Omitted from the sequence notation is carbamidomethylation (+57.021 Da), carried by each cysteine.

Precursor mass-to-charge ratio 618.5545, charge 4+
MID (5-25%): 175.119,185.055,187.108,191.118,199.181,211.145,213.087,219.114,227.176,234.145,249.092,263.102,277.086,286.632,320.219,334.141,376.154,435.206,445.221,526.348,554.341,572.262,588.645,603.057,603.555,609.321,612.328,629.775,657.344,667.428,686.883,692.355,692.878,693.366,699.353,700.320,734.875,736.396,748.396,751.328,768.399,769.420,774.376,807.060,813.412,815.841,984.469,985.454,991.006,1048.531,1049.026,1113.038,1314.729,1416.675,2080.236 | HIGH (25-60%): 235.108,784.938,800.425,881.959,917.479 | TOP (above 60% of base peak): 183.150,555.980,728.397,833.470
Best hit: M(ox)EVDFAYEVFRAALIQHMER
Assignment confidence: 0.99
Also possible: none close
Mods: oxidation on M1 | Chemical formula: C110H167N29O32S2 | Error: +4.7 ppm | Matched intensity: 26% | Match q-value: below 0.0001
Annotation: 175.12 y1, 213.09 b2-CH4SO, 249.09 a2, 277.09 b2, 286.63 y4++, 334.14 internal-DFA, 376.15 b3, 435.21 y3, 572.26 y4, 699.35 y17+++, 700.32 y5, 800.43 y13++, 813.41 y6, 881.96 y14++, 917.48 y15++, 991.01 y16++, 1048.53 y17++, 1049.03 y17++ 13C

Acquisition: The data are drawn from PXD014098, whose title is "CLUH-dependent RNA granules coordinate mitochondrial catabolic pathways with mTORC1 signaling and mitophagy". The sample was sourced from Mus musculus. Digestion protease: trypsin. Fragmentation was carried out by HCD, with Q Exactive as the instrument.